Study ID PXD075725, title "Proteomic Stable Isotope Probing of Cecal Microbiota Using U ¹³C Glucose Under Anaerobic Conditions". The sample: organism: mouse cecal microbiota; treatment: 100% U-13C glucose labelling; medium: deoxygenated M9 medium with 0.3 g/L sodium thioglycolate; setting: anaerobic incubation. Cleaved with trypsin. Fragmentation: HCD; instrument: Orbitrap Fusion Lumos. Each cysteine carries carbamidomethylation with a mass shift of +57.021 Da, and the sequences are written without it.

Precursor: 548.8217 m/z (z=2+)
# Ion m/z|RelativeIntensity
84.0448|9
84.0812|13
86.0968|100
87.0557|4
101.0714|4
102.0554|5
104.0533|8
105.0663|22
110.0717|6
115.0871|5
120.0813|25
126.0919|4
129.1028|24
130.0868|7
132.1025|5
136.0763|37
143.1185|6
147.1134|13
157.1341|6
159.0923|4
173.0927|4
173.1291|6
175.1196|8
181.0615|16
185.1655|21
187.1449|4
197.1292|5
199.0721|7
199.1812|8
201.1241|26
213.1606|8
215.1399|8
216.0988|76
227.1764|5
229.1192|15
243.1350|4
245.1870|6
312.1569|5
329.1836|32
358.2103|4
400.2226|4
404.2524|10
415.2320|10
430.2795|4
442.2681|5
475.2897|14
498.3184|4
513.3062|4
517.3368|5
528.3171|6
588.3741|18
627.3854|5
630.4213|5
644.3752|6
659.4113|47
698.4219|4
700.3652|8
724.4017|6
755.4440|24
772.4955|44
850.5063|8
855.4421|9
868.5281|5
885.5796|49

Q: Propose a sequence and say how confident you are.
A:
1. DLIGAVIGPGGK (prob. 99%)

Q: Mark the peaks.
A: imm. K-17 = 84.08, imm. L/I = 86.10, y1-18 = 129.10, y1-17 = 130.09, y1 = 147.11, a2 = 201.12, b2 = 229.12, y4 = 358.21, y5 = 415.23, y6 = 528.32, y7 = 627.39, y8 = 698.42, y9 = 755.44, y10 = 868.53

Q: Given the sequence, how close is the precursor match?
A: With a calculated m/z of 548.8217, the error comes to 0.0 ppm.